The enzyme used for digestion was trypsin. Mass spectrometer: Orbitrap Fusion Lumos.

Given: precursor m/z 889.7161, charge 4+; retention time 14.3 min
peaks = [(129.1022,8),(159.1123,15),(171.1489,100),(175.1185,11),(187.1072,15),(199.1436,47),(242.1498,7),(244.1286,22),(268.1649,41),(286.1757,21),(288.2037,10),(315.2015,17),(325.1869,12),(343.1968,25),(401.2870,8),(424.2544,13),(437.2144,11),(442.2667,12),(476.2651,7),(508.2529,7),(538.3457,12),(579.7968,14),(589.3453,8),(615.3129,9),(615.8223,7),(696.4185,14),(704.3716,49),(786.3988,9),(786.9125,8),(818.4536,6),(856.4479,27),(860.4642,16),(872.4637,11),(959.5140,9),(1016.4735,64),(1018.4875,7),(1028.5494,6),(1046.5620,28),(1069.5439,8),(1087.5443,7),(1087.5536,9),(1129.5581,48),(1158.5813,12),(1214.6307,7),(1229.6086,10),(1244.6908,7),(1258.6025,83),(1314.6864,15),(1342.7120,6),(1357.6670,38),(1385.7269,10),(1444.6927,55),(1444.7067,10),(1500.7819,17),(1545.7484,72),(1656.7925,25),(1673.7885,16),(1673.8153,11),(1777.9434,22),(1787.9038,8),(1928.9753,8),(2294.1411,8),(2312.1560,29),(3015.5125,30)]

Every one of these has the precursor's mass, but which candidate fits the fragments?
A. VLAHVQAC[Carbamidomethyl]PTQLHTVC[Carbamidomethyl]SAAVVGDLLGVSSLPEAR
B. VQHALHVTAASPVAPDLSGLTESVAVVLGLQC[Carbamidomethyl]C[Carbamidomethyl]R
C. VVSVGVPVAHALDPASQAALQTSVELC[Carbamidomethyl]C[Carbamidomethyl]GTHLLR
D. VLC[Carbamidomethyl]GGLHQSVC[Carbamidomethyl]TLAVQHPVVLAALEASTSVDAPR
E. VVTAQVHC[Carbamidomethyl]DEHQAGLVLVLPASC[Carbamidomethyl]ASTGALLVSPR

Which one? C, VVSVGVPVAHALDPASQAALQTSVELC[Carbamidomethyl]C[Carbamidomethyl]GTHLLR. Matches (b and y ions) = 1 for A, 3 for B, 20 for C, 1 for D and 2 for E.

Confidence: 98%
Assigned peaks:
159.1123 → int VS-CO
171.1489 → a(2)
175.1185 → y(1)
187.1072 → int VS
199.1436 → b(2)
242.1498 → int LQ
244.1286 → int SVG
268.1649 → b(3)-H2O
286.1757 → b(3)
288.2037 → y(2)
325.1869 → int LQT-H2O
343.1968 → int LQT
401.2870 → y(3)
424.2544 → b(5)-H2O
437.2144 → int HALD
442.2667 → b(5)
476.2651 → int PVAHA
538.3457 → y(4)
589.3453 → int PVAHAL
696.4185 → y(6)
856.4479 → y(7)
1016.4735 → y(8)
1129.5581 → y(9)
1244.6908 → b(13)
1258.6025 → y(10)
1357.6670 → y(11)
1444.7067 → y(12)
1545.7484 → y(13)
1656.7925 → y(14)-NH3
1673.8153 → y(14)
1928.9753 → y(17)
2294.1411 → y(21)-H2O
2312.1560 → y(21)
3015.5125 → y(28)